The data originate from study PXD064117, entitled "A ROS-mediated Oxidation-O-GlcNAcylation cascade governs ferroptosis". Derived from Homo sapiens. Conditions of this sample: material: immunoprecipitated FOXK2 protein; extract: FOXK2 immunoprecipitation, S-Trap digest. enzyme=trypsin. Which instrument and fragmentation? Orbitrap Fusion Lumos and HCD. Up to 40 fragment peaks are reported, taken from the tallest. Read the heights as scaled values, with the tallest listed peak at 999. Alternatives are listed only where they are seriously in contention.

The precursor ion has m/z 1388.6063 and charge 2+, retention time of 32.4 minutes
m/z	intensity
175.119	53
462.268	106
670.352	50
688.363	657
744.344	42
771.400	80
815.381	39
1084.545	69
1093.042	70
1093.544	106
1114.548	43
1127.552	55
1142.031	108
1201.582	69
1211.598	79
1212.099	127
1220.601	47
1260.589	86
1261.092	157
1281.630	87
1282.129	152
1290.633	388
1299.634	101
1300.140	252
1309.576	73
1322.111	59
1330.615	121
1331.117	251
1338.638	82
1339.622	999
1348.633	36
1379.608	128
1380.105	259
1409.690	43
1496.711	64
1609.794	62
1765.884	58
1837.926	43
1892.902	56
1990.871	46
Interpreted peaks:
175.119 y1 +R
462.268 y4 +SLS
688.363 y6 +PE
1142.031 y22++
1309.576 y25++ +PAS[+79.9663]
670.352 y6-H2O
771.400 y7-H3PO4
1114.548 y11-H3PO4
1201.582 y12-H3PO4
1338.638 y13-H3PO4
1409.690 y14-H3PO4
1496.711 y15-H3PO4
1609.794 y16-H3PO4
1765.884 y18-H3PO4
1093.042 y22-H3PO4++
1260.589 y25-H3PO4++
744.344 b8-H3PO4
815.381 b9-H3PO4
1084.545 b12-H3PO4
1990.871 b21-H3PO4
1339.622 precursor-H3PO4++
1379.608 precursor-H2O++
1380.105 precursor-NH3++
1093.544 y22-H3PO4++ isotope
1261.092 y25-H3PO4++ isotope
Best hit: SAPAS[+79.9663]PNHAGVLSAHSSGAQT[+79.9663]PESLSR
Confidence in the match: 0.90
Alternatives: S[+79.9663]APASPNHAGVLSAHSSGAQT[+79.9663]PESLSR (0.05)
Same sequence; the site is what is uncertain.
Chemical formula: C108H176N36O46P2; Calculated monoisotopic mass: 2775.2015 Da; Precursor error: -1.2 ppm; Matched intensity: 66%; Bond coverage: 5 of 26; Protein: Forkhead box protein K2 (FOXK2, Q01167); Protein positions: 369-395; Species: Homo sapiens; Measured neutral mass: 2775.198 Da; Order not fixed by the main ion series: S1-A2, P3-S5, P6-T21, P22-E23, S24-S26